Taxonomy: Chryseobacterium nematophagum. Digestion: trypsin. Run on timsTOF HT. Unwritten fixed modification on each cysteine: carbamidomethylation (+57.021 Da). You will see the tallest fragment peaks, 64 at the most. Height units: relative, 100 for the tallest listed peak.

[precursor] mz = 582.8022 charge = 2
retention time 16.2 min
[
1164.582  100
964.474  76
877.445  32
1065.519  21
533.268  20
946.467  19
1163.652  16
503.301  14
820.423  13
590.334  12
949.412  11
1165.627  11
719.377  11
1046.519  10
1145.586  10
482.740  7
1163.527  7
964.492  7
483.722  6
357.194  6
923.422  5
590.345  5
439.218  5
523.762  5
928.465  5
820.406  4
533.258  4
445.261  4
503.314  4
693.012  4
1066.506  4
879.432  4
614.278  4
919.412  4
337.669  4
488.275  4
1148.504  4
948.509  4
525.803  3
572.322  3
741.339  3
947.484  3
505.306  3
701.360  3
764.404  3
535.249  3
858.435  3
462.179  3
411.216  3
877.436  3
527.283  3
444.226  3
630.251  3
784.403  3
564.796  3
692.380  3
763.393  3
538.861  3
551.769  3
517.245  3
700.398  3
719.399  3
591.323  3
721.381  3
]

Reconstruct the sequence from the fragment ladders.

Precursor at m/z 582.8022 and 2+, hence neutral mass 1163.590 Da.

The y series goes from the C-terminus, and its starting value is water plus a proton (19.018):
y ion 503.301: +484.283 = a gap, not read here
y ion 590.334: +87.033 = S
y ion 719.377: +129.043 = perhaps E
y ion 820.423: +101.046 = T
y ion 877.445: +57.022 = G
y ion 964.474: +87.029 = S
y ion 1065.519: +101.045 = T
From the final y ion to the whole peptide (MH+): 99.08 = V

That gives VTSGT<129.043>S<484.283>; these steps do not settle the rest.

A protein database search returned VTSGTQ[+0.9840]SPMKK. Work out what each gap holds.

The gap of 129.043 is Q[+0.9840], calculated 129.043.
The gap of 484.283 is PMKK, calculated 484.283.
Whole peptide: calculated 1163.586 Da, measured 1163.590.

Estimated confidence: secure
Matched peaks: {"y9": 964.474, "y8": 877.445, "y10": 1065.519, "y10^2": 533.268, "y9-H2O": 946.467, "y4": 503.301, "y7": 820.423, "y5": 590.334, "y6": 719.377, "y9^2": 482.740, "internal PMK": 357.194, "y5-H2O": 572.322, "b8-H2O": 741.339, "y6-H2O": 701.360, "internal SPMK": 444.226}